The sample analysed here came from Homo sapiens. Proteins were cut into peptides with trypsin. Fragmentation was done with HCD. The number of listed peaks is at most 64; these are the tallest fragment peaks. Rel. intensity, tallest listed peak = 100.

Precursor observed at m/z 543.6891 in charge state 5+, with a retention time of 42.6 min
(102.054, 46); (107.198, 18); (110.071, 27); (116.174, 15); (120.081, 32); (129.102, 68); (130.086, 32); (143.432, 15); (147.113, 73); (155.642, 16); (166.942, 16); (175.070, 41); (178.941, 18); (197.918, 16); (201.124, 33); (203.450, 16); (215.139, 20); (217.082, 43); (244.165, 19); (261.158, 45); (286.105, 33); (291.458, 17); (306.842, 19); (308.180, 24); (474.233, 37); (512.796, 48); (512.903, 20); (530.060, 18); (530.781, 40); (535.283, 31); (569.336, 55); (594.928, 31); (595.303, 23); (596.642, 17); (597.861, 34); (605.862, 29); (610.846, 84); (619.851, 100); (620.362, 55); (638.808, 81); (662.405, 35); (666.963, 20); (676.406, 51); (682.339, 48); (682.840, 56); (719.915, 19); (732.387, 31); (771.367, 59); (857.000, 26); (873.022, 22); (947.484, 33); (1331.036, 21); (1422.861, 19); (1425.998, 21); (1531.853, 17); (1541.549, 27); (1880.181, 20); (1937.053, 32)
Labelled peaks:
- 147.113: y1
- 261.158: y2
- 474.233: y8(2+)
- 530.781: y9(2+)
- 595.303: y10(2+)
- 638.808: y11(2+)
- 682.339: y12(2+)
- 512.796: b8(2+)
- 569.336: b9(2+)
- 619.851: b10(2+)
- 676.406: b11(2+)
- 719.915: b12(2+)
- 129.102: y1-H2O
- 130.086: y1-NH3
- 610.846: b10-H2O(2+)
- 102.054: immonium E
- 682.840: y12(2+) iso1
Peptide matches: {"NERVQRQLLTLSSELSQARDENK": "high, 90%"}
PTMs: none; Calculated mass: 2713.4107 Da; Intensity explained: 46%; Bonds covered: 10 of 22; Source protein: Ezrin (EZR, P15311); Location: 524-546; Organism: Homo sapiens; Observed mass: 2713.409 Da